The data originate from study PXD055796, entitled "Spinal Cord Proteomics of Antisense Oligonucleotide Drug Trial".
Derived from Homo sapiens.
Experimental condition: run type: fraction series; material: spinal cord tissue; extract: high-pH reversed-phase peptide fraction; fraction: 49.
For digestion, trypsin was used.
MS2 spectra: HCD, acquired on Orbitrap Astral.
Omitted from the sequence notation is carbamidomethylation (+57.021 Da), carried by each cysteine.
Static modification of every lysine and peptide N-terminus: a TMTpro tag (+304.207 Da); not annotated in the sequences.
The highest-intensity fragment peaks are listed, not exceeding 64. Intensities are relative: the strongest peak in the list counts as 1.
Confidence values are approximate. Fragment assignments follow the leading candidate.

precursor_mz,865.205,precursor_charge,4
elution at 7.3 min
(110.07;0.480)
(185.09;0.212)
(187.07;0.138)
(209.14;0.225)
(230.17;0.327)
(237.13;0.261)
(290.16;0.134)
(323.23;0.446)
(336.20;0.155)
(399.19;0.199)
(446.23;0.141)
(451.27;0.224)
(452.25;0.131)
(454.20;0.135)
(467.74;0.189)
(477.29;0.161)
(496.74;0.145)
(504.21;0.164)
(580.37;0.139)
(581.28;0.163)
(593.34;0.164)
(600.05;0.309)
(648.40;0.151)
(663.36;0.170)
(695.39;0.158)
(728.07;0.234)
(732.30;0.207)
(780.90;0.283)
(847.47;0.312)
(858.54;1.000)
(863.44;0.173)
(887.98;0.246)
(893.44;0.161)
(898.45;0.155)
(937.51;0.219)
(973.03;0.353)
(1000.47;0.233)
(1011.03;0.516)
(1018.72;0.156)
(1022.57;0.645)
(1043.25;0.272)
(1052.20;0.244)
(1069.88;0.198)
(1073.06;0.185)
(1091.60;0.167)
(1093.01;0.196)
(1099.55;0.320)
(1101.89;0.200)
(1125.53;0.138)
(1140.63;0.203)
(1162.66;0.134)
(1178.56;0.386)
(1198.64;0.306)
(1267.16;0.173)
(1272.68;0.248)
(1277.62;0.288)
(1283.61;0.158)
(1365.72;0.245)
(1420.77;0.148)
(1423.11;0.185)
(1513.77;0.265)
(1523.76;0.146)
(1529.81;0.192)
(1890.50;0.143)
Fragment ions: 110.07 Imm-H; 336.20 int. VHV; 477.29 a2; 580.37 y2; 663.36 b4; 695.39 y3; 863.44 b6; 887.98 y14²⁺; 893.44 y5-H2O; 937.51 y15²⁺; 973.03 y16²⁺; 1011.03 b17-NH3²⁺; 1022.57 y17²⁺; 1140.63 y19²⁺; 1178.56 b9; 1277.62 b10; 1513.77 b12
Ranked matches: {"EASAAEEADVHVAVVVRPGNAGLTDDEK": "strong"}
Formula: C135[13C]14H243N37[15N]4O52
Explained intensity: 31%
Cleavages seen: 10 of 27
Organism: Homo sapiens
Neutral mass: 3456.791 Da
Order taken from the database: E1-A4, A5-E6, E7-D9, V15-D25, E27-K28